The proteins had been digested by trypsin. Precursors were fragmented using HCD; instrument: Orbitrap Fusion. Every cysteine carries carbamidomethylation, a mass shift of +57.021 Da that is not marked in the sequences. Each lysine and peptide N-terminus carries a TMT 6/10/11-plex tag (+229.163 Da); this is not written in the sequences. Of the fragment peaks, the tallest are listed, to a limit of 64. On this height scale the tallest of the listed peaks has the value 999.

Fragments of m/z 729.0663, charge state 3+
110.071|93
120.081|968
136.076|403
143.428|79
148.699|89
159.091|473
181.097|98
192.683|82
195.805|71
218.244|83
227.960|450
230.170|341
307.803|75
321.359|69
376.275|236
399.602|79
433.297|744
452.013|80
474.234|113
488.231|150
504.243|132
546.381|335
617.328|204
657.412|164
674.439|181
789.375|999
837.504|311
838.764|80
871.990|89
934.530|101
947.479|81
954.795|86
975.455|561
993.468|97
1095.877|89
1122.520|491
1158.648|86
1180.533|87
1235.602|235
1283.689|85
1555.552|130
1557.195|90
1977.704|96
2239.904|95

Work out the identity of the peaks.
y1 (376.275), y2 (433.297), y3 (546.381), y4 (674.439), y5 (837.504), b2 (504.243), b3 (617.328), b5 (789.375), b6 (975.455), b7 (1122.520), b8 (1235.602), y4-NH3 (657.412), immonium F (120.081), immonium Y (136.076), immonium W (159.091), whole tag (230.170)

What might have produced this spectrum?
CNIGDWFLLYQLGK, probability 0.99

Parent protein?
Innexin inx2 (Inx2, Q9V427), residues 322 to 335.

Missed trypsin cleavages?
None present.